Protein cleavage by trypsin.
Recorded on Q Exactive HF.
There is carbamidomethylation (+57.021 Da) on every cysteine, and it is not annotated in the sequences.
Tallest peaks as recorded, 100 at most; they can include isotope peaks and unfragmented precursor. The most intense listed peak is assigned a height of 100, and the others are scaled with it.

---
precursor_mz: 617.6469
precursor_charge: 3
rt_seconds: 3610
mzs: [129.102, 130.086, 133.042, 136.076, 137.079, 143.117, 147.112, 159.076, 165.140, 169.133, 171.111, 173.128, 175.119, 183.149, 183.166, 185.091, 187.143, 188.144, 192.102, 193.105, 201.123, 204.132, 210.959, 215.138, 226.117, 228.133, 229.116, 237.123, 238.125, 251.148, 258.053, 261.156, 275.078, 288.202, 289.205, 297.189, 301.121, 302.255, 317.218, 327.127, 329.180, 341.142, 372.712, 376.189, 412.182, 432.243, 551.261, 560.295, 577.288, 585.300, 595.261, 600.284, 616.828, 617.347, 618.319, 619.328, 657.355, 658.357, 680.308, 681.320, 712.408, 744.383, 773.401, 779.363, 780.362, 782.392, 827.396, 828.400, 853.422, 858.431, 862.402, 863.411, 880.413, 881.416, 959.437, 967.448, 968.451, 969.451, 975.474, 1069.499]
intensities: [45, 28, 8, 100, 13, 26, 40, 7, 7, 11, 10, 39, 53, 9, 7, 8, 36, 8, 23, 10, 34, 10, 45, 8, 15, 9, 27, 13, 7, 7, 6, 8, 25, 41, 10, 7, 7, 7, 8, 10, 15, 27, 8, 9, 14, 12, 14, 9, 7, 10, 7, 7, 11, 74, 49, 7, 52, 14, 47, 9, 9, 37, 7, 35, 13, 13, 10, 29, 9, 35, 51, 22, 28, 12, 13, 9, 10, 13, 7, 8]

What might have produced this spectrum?
DGQLHEVTINSPQDAVK
Match probability: 99%

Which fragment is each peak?
m/z 147.112: y1
m/z 317.218: y3
m/z 432.243: y4
m/z 560.295: y5
m/z 657.355: y6
m/z 329.180: y6++
m/z 744.383: y7
m/z 858.431: y8
m/z 551.261: b5
m/z 680.308: b6
m/z 779.363: b7
m/z 880.413: b8
m/z 129.102: y1-H2O
m/z 130.086: y1-NH3
m/z 862.402: b8-H2O
m/z 975.474: b9-H2O
m/z 341.142: internal PQD
m/z 412.182: internal PQDA
m/z 658.357: y6 13C
m/z 780.362: b7 13C
m/z 863.411: b8-H2O 13C
m/z 881.416: b8 13C

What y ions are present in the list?
y1, y3, y4, y5, y6, y7 and y8.

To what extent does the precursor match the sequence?
Calculation gives m/z 617.6463, hence an error of +1.0 ppm.

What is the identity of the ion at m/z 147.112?
m/z 147.112 is y1: the last residue (K), charge 1+.